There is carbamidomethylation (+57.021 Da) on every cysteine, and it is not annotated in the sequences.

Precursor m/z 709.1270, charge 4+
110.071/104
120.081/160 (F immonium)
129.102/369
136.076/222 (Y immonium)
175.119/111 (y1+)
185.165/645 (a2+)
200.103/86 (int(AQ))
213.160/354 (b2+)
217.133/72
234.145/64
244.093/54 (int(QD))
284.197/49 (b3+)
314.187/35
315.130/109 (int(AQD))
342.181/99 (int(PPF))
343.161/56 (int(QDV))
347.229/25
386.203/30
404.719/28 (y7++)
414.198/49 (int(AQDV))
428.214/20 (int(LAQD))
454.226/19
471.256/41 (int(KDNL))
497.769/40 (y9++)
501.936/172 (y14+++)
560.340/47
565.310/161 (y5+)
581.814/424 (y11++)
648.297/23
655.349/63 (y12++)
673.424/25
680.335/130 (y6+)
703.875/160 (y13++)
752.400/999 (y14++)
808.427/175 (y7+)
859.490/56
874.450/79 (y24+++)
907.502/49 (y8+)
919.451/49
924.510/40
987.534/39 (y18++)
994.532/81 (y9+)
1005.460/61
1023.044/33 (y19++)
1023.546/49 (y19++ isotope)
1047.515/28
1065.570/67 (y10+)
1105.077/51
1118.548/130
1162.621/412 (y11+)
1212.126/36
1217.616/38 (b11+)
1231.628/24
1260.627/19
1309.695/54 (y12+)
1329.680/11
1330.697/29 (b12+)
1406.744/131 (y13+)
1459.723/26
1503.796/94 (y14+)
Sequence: VLAQDVYAKDNLPPFPASVKDGYAVR
Est. probability: 0.99
Modified residues: none
Precursor error: -0.8 ppm
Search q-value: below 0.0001
Source protein: Gephyrin (GPHN, Q9NQX3)
Location: 354-379
Protein's organism: Homo sapiens

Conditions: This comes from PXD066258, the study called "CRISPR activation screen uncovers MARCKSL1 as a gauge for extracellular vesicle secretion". The sample was prepared from Homo sapiens. TurboID streptavidin pull-down gel bands; reduction, alkylation, in-gel trypsin digestion. The sample was digested using trypsin. Precursors were fragmented using HCD.